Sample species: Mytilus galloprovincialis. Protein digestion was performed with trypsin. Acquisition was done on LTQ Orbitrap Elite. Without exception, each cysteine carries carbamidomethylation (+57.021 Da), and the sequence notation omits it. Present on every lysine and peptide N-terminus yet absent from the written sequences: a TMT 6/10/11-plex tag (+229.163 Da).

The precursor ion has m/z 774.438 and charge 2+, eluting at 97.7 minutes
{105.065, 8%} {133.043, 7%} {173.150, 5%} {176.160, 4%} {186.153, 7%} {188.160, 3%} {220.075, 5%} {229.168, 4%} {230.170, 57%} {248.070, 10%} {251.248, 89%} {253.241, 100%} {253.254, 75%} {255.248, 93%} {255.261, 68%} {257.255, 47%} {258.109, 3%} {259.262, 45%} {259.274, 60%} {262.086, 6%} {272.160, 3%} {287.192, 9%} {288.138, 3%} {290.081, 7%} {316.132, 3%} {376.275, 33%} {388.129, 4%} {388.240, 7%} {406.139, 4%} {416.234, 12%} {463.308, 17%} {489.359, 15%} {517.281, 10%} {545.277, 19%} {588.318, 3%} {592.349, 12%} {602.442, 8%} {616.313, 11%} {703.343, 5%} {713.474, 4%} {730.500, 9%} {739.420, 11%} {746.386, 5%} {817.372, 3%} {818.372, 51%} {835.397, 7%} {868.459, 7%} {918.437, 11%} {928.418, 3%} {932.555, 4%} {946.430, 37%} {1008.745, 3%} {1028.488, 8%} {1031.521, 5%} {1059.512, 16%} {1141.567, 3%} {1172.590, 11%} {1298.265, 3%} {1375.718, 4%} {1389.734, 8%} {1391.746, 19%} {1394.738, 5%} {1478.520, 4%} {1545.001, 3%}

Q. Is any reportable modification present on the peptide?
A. No, none.

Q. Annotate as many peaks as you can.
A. 376.28 y1 +K, 489.36 y2 +L, 602.44 y3 +L, 730.50 y4 +Q, 932.56 y6 +SD, 287.19 b1 +G, 416.23 b2 +E, 545.28 b3 +E, 616.31 b4 +A, 703.34 b5 +S, 818.37 b6 +D, 946.43 b7 +Q, 1059.51 b8 +L, 1172.59 b9 +L, 713.47 y4-NH3, 928.42 b7-H2O, 388.24 a2, 517.28 a3, 588.32 a4, 918.44 a7, 1031.52 a8, 230.17 whole tag

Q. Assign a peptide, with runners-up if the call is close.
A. {"GEEASDQLLK": "very high, 99%"}